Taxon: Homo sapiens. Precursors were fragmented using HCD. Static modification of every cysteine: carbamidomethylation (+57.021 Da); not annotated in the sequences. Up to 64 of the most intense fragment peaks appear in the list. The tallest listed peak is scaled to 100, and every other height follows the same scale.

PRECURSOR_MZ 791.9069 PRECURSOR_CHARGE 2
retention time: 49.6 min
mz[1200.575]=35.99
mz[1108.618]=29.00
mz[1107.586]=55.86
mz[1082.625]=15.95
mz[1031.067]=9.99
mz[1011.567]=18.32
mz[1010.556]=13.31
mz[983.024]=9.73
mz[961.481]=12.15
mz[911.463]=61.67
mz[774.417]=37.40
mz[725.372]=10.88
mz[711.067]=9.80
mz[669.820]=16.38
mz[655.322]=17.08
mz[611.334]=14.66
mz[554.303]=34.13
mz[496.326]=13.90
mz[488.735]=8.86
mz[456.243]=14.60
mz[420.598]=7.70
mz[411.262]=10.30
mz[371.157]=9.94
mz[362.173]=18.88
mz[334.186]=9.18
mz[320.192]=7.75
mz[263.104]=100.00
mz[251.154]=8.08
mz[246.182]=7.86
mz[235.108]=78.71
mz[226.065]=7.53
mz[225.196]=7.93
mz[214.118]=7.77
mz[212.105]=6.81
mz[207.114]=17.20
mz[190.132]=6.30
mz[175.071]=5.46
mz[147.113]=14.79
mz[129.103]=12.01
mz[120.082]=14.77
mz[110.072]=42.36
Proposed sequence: DFVNPVHYDLHVK (99%)
Modifications: none
Elemental formula: C74H107N19O20
Monoisotopic mass: 1581.7940 Da
Precursor error: +3.3 ppm
Cleavages seen: 10 of 12
Neutral mass: 1581.799 Da
Peak identities: H immonium = 110.072; F immonium = 120.082; y1-H2O+ = 129.103; y1+ = 147.113; int. NP = 212.105; int. VN = 214.118; a2+ = 235.108; y2+ = 246.182; b2+ = 263.104; int. PVH = 334.186; b3+ = 362.173; y7++ = 456.243; y4+ = 496.326; y9++ = 554.303; y10++ = 611.334; y6+ = 774.417; y8+ = 1010.556; y9+ = 1107.586; b10+ = 1200.575